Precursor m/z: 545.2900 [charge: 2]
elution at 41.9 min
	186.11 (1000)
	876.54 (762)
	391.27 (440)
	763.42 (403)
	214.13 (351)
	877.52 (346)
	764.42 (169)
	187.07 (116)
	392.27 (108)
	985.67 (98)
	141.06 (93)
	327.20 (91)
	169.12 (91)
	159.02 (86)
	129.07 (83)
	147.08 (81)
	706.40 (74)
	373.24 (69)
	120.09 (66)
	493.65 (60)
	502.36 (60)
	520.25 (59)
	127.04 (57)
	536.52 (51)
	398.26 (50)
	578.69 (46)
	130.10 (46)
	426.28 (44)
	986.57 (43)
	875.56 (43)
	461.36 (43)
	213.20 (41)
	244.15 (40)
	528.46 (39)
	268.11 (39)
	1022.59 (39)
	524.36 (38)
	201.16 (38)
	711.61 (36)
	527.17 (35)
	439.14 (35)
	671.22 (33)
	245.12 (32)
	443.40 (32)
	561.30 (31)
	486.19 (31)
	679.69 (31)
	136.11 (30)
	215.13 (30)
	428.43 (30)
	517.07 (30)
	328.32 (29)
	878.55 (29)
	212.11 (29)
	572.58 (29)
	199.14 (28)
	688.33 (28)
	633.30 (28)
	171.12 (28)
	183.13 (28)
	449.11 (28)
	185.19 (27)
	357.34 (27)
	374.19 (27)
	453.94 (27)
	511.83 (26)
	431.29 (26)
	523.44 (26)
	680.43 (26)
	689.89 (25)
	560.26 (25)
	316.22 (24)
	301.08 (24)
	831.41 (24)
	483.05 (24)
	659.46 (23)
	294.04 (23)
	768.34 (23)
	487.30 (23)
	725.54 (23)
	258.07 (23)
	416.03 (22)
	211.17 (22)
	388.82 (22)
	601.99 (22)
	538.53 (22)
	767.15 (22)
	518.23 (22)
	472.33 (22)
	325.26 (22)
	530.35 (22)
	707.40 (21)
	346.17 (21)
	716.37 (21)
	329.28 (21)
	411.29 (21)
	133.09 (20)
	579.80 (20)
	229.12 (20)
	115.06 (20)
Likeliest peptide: NVIGWEPFK
Probability: 99%
Modifications: none; Elemental formula: C53H76N12O13; Calculated mass: 1088.5655 Da; Error: -0.0 ppm; Explained intensity: 60%; Bond coverage: 6 of 8; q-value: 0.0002; Source protein: Carbohydrate-binding, CenC-like protein (Ccel_0881, B8I8M0); Location: 371-379; Stretches of unproven order: N1-V2, P7-F8
Annotated peaks: 120.09 = immonium F | 129.07 = y1-H2O | 147.08 = y1 | 159.02 = immonium W | 186.11 = a2 | 214.13 = b2 | 327.20 = b3 | 391.27 = y3 | 392.27 = y3 13C | 520.25 = y4 | 688.33 = y5-H2O | 706.40 = y5 | 707.40 = y5 13C | 763.42 = y6 | 764.42 = y6 13C | 876.54 = y7 | 877.52 = y7 13C

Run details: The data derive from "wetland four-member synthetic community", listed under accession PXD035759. A four-species synthetic wetland community (cellulolytic fermenter, sulfate reducer, hydrogenotrophic and acetoclastic methanogens) was grown on cellulose for 7 days, with or without daily sulfate addition, to study cross-feeding and the response to sulfate intrusion. Sample conditions: organism: Ruminiclostridium cellulolyticum + Desulfovibrio vulgaris + Methanospirillum hungatei + Methanosaeta concilii; strain: H10 + Hildenborough + JF-1 + GP6; material: cells (quad-culture cell pellet); medium: modified VM medium with 10 g/L cellulose. The enzyme used for digestion was trypsin. Data were collected with HCD fragmentation on LTQ Orbitrap Elite. Fragments were measured at unit resolution, so match them within 0.5 m/z.